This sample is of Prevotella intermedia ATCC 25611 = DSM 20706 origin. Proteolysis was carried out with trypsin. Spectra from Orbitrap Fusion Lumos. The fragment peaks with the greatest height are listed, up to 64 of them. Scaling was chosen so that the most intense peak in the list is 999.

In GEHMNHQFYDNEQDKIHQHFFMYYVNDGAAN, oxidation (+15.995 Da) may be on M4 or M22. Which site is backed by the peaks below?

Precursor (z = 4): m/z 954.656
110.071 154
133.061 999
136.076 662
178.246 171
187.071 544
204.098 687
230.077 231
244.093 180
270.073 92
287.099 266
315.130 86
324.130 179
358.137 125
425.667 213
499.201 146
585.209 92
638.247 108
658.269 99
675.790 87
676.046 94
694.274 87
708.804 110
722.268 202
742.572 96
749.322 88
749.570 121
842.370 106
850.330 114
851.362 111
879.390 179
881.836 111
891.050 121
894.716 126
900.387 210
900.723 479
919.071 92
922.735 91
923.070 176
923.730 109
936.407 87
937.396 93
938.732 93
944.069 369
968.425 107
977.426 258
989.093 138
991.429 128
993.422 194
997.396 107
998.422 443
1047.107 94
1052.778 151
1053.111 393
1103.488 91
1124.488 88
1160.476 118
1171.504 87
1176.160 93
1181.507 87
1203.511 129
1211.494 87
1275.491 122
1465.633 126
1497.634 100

Fits M4, not M22: b7^2 at 425.667, b6 at 722.268 and b21^3 at 900.387. Answer: M4 (GEHM[+15.9949]NHQFYDNEQDKIHQHFFMYYVNDGAAN).

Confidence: 0.98
Marked peaks:
y1: 133.061
y2: 204.098
Imm-Y: 136.076
b2: 187.071
b21^3 isotope: 900.723
b23^3: 998.422
b24^3 isotope: 1053.111
b22^3: 944.069
int(NDG): 287.099
int(DN): 230.077
b7^2: 425.667
b21^3: 900.387
b6: 722.268
int(NE): 244.093
b3: 324.130
Imm-H: 110.071
b24^3: 1052.778
b8^2: 499.201
int(NDGA): 358.137
b10: 1275.491
b7: 850.330
b20^3: 851.362
b10^2: 638.247
b8: 997.396
b6-64: 658.269
b5: 585.209
a6: 694.274
b10-64: 1211.494
y4-17: 315.130